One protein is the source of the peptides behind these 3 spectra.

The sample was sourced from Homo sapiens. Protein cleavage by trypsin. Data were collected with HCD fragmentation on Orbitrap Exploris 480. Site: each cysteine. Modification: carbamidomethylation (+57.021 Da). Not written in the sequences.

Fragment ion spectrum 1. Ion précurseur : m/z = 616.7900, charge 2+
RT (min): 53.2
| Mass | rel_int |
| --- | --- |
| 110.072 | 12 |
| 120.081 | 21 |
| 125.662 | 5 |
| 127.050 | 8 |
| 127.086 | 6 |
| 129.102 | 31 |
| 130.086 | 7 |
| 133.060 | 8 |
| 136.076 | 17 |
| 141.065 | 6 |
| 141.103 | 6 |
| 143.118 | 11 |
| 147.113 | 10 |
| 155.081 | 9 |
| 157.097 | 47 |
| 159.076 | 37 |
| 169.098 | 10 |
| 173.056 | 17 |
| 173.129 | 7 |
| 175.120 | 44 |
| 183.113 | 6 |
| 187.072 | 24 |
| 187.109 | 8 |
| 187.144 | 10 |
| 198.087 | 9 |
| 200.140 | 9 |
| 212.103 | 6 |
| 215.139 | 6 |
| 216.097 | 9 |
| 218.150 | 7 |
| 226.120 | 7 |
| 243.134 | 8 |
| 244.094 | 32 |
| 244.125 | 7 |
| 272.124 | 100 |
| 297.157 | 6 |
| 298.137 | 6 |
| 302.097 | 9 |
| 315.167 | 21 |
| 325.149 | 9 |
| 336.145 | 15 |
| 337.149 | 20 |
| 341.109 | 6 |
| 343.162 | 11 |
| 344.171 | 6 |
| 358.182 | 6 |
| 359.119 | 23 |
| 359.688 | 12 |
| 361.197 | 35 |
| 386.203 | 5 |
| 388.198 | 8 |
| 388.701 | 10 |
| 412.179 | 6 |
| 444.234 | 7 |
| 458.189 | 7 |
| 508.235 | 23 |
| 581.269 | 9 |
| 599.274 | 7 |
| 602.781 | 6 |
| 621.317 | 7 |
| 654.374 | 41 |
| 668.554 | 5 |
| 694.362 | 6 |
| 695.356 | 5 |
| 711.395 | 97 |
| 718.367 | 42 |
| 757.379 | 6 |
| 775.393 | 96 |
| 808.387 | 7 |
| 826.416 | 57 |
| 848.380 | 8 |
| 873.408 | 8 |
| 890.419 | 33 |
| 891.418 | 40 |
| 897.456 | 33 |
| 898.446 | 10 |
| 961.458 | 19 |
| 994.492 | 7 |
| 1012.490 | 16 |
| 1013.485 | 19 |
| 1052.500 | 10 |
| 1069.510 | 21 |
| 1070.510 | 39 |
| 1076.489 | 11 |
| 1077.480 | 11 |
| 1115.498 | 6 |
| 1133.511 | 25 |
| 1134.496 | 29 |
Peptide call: VGDADGPLM[+15.9949]WR, confident
Assigned peaks:
- 272.12: b3+
- 711.40: y6-CH4SO+
- 775.39: y6+
- 826.42: y7-CH4SO+
- 157.10: b2+
- 175.12: y1+
- 718.37: y5+
- 654.37: y5-CH4SO+
- 361.20: y2+
- 897.46: y8-CH4SO+
- 890.42: y7+
- 244.09: internal-GDA
- 129.10: a2+
- 1133.51: y10+
- 359.12: internal-GDAD
- 508.24: y3+
- 1069.51: y10-CH4SO+
- 315.17: a4+
- 1013.49: y9-CH4SO+ M+1
- 961.46: y8+
- 1012.49: y9-CH4SO+
- 359.69: y5++
- 343.16: b4+
- 1076.49: y9+
- 302.10: internal-DAD
- 325.15: b4-H2O+
- 388.20: y6++
- 458.19: b5+
- 444.23: y3-CH4SO+
- 244.13: a3+
- 621.32: y4+
- 808.39: b9-CH4SO+
- 1115.50: y10-H2O+
- 344.17: y2-NH3+
- 358.18: internal-PLM[+15.9949]

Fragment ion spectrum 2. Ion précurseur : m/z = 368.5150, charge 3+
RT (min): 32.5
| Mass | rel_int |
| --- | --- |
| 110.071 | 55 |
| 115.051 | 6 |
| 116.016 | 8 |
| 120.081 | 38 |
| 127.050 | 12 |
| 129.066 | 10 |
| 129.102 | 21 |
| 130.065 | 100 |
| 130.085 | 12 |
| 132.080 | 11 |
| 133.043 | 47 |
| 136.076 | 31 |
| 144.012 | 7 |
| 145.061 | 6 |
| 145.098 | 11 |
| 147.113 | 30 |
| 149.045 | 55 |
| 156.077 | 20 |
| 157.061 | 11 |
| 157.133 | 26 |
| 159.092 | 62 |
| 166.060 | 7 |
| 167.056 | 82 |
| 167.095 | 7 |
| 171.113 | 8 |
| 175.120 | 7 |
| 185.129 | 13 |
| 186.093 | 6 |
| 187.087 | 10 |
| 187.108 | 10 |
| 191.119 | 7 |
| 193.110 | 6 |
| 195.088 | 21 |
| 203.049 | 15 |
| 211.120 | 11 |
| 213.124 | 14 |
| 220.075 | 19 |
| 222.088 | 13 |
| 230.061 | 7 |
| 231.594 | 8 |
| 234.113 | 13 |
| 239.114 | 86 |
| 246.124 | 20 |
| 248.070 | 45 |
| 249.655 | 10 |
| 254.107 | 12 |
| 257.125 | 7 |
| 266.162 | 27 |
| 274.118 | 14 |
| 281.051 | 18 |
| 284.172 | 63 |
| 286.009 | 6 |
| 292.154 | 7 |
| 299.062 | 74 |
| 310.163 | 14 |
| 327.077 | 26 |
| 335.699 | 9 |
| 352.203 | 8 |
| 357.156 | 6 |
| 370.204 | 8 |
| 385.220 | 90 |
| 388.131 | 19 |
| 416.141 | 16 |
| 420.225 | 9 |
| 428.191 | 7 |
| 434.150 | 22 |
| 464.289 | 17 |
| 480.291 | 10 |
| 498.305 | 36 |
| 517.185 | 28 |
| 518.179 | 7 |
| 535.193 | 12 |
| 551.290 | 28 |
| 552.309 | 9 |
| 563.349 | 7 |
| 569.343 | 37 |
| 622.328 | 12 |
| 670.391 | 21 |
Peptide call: CSWTAITHK, confident
Assigned peaks:
- 385.22: y3+
- 284.17: y2+
- 159.09: immonium W
- 110.07: immonium H
- 133.04: a1+
- 248.07: b2+
- 569.34: y5+
- 498.31: y4+
- 147.11: y1+
- 517.19: b4-H2O+
- 266.16: y2-H2O+
- 434.15: b3+
- 129.10: y1-H2O+
- 670.39: y6+
- 220.08: a2+
- 416.14: b3-H2O+
- 130.09: y1-NH3+
- 535.19: b4+
- 249.66: y4++
- 480.29: y4-H2O+
- 420.23: y7-NH3++
- 335.70: y6++
- 552.31: y5-NH3+
- 230.06: b2-H2O+
- 193.11: y3++

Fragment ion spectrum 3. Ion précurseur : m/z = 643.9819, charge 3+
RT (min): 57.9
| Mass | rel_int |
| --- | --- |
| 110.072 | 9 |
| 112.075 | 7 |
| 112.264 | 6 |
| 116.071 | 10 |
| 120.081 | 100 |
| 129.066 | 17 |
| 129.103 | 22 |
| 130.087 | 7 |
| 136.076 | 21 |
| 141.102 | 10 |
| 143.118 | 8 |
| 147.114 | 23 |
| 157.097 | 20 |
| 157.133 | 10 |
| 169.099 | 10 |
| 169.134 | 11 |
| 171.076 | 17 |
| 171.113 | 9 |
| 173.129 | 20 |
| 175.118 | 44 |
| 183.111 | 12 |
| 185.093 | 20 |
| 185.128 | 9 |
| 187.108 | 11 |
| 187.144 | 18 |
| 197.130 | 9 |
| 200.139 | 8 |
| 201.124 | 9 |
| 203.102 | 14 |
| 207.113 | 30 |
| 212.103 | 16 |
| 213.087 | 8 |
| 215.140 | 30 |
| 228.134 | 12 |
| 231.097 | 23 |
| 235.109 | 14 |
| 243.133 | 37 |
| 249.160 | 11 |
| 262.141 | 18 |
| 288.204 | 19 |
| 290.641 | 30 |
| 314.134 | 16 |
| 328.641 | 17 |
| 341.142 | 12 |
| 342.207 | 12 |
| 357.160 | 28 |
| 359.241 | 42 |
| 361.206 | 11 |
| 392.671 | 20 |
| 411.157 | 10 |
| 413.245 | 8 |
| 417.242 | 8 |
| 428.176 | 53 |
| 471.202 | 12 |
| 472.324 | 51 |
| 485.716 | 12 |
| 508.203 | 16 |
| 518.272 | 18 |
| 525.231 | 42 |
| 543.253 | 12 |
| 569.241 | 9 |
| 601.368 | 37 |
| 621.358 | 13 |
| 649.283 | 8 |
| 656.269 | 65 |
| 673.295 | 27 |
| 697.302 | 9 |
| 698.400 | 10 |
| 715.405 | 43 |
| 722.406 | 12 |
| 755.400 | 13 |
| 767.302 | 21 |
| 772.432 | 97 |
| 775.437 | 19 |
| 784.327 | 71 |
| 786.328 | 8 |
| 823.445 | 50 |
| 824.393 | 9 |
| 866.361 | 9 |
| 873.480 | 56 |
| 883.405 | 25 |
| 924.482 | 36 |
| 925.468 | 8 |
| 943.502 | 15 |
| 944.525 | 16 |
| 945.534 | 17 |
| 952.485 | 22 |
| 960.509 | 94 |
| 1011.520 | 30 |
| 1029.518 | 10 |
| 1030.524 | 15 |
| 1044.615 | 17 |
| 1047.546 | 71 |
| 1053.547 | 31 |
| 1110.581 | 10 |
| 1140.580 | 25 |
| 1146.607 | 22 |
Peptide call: SPENPMQVSSTGNELAIR, fairly confident
Assigned peaks:
- 772.43: y7+
- 960.51: y9+
- 1047.55: y10+
- 784.33: b7+
- 656.27: b6+
- 873.48: y8+
- 428.18: b4+
- 472.32: y4+
- 175.12: y1+
- 715.41: y6+
- 359.24: y3+
- 525.23: b5+
- 243.13: internal-EL
- 601.37: y5+
- 215.14: internal-EL-CO
- 357.16: internal-PMQ
- 883.41: b8+
- 1146.61: y11+
- 767.30: b7-NH3+
- 185.09: b2+
- 157.10: a2+
- 288.20: y2+
- 508.20: b5-NH3+
- 314.13: b3+
- 212.10: internal-NP
- 1030.52: y10-NH3+
- 943.50: y9-NH3+
- 755.40: y7-NH3+
- 228.13: internal-QV
- 342.21: y3-NH3+
- 471.20: internal-NPMQ
- 187.11: internal-VS
- 411.16: b4-NH3+
- 169.10: internal-VS-H2O
- 1029.52: y10-H2O+
- 157.13: internal-LA-CO
- 866.36: b8-NH3+
- 697.30: internal-PENPMQ
- 185.13: internal-LA
- 569.24: internal-PENPM
- 200.14: internal-QV-CO

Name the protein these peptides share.
Cubilin (CUBN, O60494).